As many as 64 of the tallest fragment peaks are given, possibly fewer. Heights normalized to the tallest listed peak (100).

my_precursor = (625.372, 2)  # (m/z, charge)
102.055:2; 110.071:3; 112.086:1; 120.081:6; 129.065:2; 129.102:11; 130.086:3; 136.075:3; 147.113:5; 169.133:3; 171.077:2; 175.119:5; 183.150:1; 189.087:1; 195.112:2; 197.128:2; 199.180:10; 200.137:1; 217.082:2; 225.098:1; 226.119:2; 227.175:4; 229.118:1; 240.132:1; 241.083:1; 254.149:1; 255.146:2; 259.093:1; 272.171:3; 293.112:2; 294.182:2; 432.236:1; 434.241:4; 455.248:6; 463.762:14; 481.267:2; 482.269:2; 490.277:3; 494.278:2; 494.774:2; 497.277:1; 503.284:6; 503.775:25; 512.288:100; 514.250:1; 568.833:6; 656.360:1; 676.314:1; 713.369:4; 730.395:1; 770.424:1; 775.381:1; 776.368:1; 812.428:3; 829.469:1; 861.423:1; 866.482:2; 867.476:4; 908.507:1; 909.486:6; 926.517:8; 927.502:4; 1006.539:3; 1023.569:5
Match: LLPPVGTGRSPR (0.99)
Modifications: none | Monoisotopic mass: 1248.7303 Da | Explained intensity: 71%
Assigned peaks:
ion	m/z
y10(2+)	512.288
y10-17(2+)	503.775
y9(2+)	463.762
a2	199.180
y9	926.517
y10-18(2+)	503.284
y9-17	909.486
y11(2+)	568.833
y9-17(2+)	455.248
y10	1023.569
y1	175.119
b2	227.175
y7-17	713.369
y10-17	1006.539
y2	272.171
int(PV-28)	169.133
int(PPV)	294.182
int(PV)	197.128
int(PP)	195.112
y2-17	255.146
y7	730.395
int(PVG)	254.149
imm. R-17	112.086
y8	829.469
y9-18	908.507

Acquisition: Experimental condition: run type: standard. The technique used to fragment the peptides was HCD. Origin: chemical peptide synthesis.